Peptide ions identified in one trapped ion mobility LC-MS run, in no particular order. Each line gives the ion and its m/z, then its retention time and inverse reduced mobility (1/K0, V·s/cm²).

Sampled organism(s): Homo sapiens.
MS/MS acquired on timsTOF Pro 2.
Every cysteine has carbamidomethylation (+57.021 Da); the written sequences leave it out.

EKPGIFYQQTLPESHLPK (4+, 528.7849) RT 59.9 min; 1/K0 = 0.858
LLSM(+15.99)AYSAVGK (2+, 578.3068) RT 48.6 min; 1/K0 = 0.925
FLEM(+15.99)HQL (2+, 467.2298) RT 48.3 min; 1/K0 = 0.838
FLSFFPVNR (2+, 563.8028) RT 82.2 min; 1/K0 = 0.898
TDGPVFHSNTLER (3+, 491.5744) RT 42.5 min; 1/K0 = 0.800
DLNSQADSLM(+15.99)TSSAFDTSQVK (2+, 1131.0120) RT 66.4 min; 1/K0 = 1.257
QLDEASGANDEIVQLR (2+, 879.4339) RT 61.6 min; 1/K0 = 1.128
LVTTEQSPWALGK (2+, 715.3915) RT 63.0 min; 1/K0 = 1.019
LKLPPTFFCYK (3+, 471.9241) RT 73.2 min; 1/K0 = 0.811
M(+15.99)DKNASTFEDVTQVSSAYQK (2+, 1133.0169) RT 57.8 min; 1/K0 = 1.236
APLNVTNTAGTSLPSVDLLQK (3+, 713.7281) RT 82.2 min; 1/K0 = 1.032
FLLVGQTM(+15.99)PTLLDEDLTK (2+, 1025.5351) RT 90.8 min; 1/K0 = 1.214
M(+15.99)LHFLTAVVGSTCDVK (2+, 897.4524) RT 69.3 min; 1/K0 = 1.157
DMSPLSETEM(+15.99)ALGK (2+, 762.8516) RT 72.4 min; 1/K0 = 1.054
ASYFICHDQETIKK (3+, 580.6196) RT 38.9 min; 1/K0 = 0.849
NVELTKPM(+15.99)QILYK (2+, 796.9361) RT 56.6 min; 1/K0 = 1.093
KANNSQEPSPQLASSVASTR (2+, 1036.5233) RT 42.2 min; 1/K0 = 1.207
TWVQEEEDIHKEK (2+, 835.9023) RT 37.4 min; 1/K0 = 1.107
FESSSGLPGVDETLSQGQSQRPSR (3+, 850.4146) RT 59.2 min; 1/K0 = 0.995
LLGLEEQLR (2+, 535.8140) RT 65.9 min; 1/K0 = 0.901
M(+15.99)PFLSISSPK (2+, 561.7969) RT 60.2 min; 1/K0 = 0.938
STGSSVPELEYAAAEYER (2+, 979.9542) RT 70.1 min; 1/K0 = 1.124
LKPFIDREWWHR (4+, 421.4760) RT 59.7 min; 1/K0 = 0.769
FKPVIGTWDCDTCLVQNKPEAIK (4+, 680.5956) RT 70.0 min; 1/K0 = 0.945
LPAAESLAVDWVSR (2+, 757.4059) RT 81.2 min; 1/K0 = 1.056
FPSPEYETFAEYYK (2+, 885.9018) RT 77.9 min; 1/K0 = 1.124
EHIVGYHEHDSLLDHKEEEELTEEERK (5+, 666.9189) RT 48.0 min; 1/K0 = 0.950
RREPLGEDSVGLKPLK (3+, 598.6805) RT 42.9 min; 1/K0 = 0.919
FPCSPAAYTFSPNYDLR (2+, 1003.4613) RT 78.4 min; 1/K0 = 1.175
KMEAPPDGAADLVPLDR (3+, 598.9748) RT 64.6 min; 1/K0 = 0.856
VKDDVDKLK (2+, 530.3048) RT 30.1 min; 1/K0 = 0.889
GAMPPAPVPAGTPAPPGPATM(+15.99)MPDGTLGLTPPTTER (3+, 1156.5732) RT 84.7 min; 1/K0 = 1.107
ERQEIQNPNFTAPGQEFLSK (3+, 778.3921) RT 65.8 min; 1/K0 = 0.958
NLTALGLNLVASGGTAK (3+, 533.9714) RT 80.2 min; 1/K0 = 0.858
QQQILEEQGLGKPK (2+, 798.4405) RT 42.4 min; 1/K0 = 1.157
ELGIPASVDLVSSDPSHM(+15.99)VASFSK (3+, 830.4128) RT 80.4 min; 1/K0 = 0.991
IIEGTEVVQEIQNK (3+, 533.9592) RT 64.5 min; 1/K0 = 0.864
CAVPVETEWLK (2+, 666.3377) RT 69.9 min; 1/K0 = 0.977
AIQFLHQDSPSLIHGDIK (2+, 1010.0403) RT 63.5 min; 1/K0 = 1.246
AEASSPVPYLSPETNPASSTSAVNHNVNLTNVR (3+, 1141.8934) RT 72.5 min; 1/K0 = 1.130
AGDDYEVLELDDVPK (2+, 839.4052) RT 75.9 min; 1/K0 = 1.090
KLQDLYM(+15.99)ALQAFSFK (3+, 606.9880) RT 94.1 min; 1/K0 = 0.899
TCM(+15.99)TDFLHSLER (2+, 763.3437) RT 60.9 min; 1/K0 = 1.101
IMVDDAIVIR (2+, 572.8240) RT 69.7 min; 1/K0 = 0.917
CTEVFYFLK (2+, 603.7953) RT 78.2 min; 1/K0 = 0.943